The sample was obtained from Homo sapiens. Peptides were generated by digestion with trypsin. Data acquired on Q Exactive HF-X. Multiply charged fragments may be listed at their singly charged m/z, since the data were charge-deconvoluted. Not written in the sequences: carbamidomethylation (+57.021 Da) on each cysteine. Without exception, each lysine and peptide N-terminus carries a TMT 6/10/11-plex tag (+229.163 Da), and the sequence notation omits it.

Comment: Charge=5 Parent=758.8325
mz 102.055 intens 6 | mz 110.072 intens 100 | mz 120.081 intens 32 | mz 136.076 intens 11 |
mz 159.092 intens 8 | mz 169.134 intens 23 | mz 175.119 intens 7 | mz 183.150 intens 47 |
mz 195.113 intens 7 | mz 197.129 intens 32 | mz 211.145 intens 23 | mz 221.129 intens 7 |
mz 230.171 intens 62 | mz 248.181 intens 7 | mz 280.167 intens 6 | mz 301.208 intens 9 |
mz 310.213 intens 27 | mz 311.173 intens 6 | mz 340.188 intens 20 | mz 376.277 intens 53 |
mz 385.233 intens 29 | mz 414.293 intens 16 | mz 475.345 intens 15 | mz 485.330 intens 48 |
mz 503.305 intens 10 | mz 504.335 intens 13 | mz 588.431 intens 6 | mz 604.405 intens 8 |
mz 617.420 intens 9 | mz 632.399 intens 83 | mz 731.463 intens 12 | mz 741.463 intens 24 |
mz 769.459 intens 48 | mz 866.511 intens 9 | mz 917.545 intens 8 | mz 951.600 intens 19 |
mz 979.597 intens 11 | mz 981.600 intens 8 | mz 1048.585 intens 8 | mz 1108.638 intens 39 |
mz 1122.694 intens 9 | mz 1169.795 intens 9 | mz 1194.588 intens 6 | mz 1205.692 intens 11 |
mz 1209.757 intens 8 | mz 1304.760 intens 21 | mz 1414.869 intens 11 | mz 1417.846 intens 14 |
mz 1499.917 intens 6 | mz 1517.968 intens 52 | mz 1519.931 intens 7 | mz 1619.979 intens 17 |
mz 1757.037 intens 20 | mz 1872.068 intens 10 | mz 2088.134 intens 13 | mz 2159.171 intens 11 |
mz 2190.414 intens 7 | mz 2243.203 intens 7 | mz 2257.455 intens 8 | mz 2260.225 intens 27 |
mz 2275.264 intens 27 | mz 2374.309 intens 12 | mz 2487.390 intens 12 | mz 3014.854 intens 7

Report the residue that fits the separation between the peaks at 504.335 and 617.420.
The separation is 113.085, consistent with leucine or isoleucine (L/I) at residue mass 113.084.

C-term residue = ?
Lysine (K)

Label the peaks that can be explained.
376.277 y1+ +K | 504.335 y2+ +Q | 617.420 y3+ +L | 731.463 y4+ +N | 917.545 y5+ +W | 1048.585 y6+ +M | 1619.979 y9+ +TLK | 1757.037 y10+ +H | 1872.068 y11+ +D | 2088.134 y13+ +SE | 2159.171 y14+ +A | 2260.225 y15+ +T | 301.208 b1+ +A | 414.293 b2+ +L | 485.330 b3+ +A | 632.399 b4+ +F | 769.459 b5+ +H | 385.233 b5++ | 866.511 b6+ +P | 979.597 b7+ +I | 1108.638 b8+ +E | 1205.692 b9+ +P | 1304.760 b10+ +V | 1417.846 b11+ +L | 2243.203 y15-NH3+ | 604.405 a4+ | 741.463 a5+ | 951.600 a7+ | 169.134 PV-CO internal | 183.150 PI-CO internal | 197.129 PV internal | 211.145 PI internal | 310.213 PVL internal | 340.188 PIE internal | 102.055 imm. E | 110.072 imm. H | 120.081 imm. F | 159.092 imm. W | 230.171 whole tag

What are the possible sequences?
ALAFHPIEPVLITASEDHTLKMWNLQK [near certain, 99%]

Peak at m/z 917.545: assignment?
The ion y5+ gives the peak at m/z 917.545; it corresponds to the last 5 residues (WNLQK), charge 1+.

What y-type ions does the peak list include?
y1, y2, y3, y4, y5, y6, y9, y10, y11, y13, y14 and y15.